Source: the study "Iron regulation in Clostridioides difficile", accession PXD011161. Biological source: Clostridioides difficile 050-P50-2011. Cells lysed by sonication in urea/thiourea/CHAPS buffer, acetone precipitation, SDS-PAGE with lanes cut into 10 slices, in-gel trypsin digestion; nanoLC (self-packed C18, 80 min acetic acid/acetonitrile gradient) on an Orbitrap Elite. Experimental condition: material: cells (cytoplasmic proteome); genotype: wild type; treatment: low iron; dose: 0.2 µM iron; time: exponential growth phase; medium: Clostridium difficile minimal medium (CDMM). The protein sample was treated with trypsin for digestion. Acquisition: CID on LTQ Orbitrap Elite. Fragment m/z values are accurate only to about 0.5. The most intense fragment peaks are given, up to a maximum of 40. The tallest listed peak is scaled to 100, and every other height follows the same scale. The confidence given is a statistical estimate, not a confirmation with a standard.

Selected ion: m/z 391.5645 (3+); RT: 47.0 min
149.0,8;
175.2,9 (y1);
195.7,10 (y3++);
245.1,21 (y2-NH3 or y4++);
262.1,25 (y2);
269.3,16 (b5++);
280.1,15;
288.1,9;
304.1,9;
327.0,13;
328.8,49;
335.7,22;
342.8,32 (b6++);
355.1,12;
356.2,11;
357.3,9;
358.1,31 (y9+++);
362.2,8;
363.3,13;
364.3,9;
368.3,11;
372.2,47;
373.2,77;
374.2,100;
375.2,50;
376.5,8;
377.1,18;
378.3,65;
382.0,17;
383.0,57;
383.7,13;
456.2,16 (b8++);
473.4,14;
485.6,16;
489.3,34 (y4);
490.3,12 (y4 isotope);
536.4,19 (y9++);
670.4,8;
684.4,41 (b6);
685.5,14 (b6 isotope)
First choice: TPKLPFVQSR [99%]
Error: +0.3 ppm; Matched intensity: 29%; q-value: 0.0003; Protein: Magnesium-transporting ATPase, P-type 1 (mgtB, A0A9X8RMH2); Taxon: Clostridioides difficile; Stretches of unproven order: P2-P5